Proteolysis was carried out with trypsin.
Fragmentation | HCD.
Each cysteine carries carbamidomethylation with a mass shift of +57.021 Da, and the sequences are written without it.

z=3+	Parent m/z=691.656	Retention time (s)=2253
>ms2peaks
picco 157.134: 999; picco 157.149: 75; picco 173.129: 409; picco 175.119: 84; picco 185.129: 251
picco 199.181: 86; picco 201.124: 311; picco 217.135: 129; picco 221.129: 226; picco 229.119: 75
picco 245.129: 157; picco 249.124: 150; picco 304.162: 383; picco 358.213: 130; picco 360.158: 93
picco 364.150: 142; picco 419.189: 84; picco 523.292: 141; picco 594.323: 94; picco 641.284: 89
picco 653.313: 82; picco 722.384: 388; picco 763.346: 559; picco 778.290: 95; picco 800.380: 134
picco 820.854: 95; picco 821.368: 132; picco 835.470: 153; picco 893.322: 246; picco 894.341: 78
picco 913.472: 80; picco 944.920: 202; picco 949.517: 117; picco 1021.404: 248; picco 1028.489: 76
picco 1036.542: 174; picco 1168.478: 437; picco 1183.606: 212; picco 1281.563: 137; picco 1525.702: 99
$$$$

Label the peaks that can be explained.
175.119: y1 +R, 304.162: y2 +E, 419.189: y3 +D, 778.290: y6 +DED, 893.322: y7 +D, 1021.404: y8 +K, 1168.478: y9 +F, 1281.563: y10 +L, 641.284: y10 2+, 763.346: y12 2+ +PF, 820.854: y13 2+ +D, 944.920: y15 2+ +TF, 185.129: b2 +AI, 157.134: a2, 217.135: int. PF-CO, 221.129: int. TF-CO, 245.129: int. PF, 249.124: int. TF, 358.213: int. PFL, 360.158: int. FDP, 364.150: int. TFD

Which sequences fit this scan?
AITFDPFLFKDDEDDER
Confidence: 99%